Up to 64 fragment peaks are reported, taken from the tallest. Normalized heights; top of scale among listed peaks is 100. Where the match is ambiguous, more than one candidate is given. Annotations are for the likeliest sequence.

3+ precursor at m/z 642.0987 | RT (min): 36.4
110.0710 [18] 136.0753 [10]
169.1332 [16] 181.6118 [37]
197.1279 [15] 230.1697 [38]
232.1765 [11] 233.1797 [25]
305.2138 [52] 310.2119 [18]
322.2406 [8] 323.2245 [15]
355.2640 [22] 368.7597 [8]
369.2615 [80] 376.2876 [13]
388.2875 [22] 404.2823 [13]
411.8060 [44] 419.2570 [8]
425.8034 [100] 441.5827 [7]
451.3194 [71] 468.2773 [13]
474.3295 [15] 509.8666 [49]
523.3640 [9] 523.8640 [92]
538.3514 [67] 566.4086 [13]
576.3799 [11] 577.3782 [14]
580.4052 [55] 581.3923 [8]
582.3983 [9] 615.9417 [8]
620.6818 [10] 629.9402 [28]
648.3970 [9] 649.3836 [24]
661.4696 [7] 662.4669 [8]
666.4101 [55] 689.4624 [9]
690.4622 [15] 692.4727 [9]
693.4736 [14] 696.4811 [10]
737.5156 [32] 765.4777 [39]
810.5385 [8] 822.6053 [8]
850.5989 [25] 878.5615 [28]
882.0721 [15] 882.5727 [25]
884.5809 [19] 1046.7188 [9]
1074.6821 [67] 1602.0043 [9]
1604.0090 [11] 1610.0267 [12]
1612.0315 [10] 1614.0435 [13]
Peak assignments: y1 +K[+304.2071] (451.3194), y2 +S (538.3514), y3 +Q (666.4101), y4 +V (765.4777), y5 +L (878.5615), y7 +PV (1074.6821), b1 +[+304.2071]-K[+304.2071] (737.5156), b1²⁺ (369.2615), b2 +I (850.5989), b2²⁺ (425.8034), b3²⁺ +P (474.3295), b4 +V (1046.7188), b4²⁺ (523.8640), b5²⁺ +L (580.4052), b6²⁺ +V (629.9402), y3-H2O (648.3970), y3-NH3 (649.3836), a2 (822.6053), int. PV-CO (169.1332), int. PV (197.1279), int. IPV (310.2119), cleaved tag (305.2138)
Hits: {"[+304.2071]-K[+304.2071]IPVLVQSK[+304.2071]": 0.99}
Mods: a TMTpro tag on the N-terminus, a TMTpro tag on K1 and a TMTpro tag on K9; Share of listed intensity explained: 59%; Source protein: GTP-binding protein 1 (GTPBP1, O00178); Position in protein: 336-344; Taxon: Homo sapiens; Observed mass: 1923.274 Da; Order not shown by the fragments: none

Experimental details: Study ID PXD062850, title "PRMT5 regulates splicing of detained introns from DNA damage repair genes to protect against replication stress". The sample was sourced from Homo sapiens. Conditions of this sample: material: Merkel cell carcinoma cells. Digestion enzyme: trypsin. MS instrument: Orbitrap Eclipse | fragmentation: HCD.